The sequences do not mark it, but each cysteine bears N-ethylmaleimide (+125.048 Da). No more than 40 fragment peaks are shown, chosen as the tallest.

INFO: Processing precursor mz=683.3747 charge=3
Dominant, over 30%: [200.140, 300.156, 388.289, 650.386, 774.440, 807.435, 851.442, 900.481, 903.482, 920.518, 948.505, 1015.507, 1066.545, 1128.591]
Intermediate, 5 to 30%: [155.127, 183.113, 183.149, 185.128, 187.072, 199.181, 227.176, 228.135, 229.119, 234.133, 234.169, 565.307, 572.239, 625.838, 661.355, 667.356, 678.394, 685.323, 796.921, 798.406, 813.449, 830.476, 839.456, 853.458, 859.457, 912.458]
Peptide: DK[Label:13C(6)15N(2)]AELLELLDSYFDPK[Label:13C(6)15N(2)]K[Label:13C(6)15N(2)]
Est. probability: 0.99
Error: +4.0 ppm; Bonds covered: 10 of 16; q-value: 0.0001; Protein match: Maternal protein exuperantia (exu, P28750); Protein's organism: Drosophila melanogaster; Measured neutral mass: 2047.102 Da
Assigned peaks:
m/z 1015.507: y(8)
m/z 388.289: y(3)
m/z 807.435: b(7)
m/z 920.518: b(8)
m/z 900.481: y(7)
m/z 650.386: y(5)
m/z 1128.591: y(9)
m/z 199.181: internal LL-CO
m/z 565.307: b(5)
m/z 234.169: internal PK[Label:13C(6)15N(2)]
m/z 678.394: b(6)
m/z 227.176: internal LL
m/z 813.449: y(6)
m/z 155.127: y(1)
m/z 234.133: b(2)-H2O
m/z 229.119: internal LD

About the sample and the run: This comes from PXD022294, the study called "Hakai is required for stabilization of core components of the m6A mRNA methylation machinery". The sample material stems from Drosophila melanogaster. Experimental condition: strain: S2R+; material: cells; silac mix: Hakai knockdown (heavy) vs lacZ control knockdown (light), forward. Peptides were generated by digestion with trypsin. Fragmentation was carried out by HCD, with Q Exactive Plus as the instrument.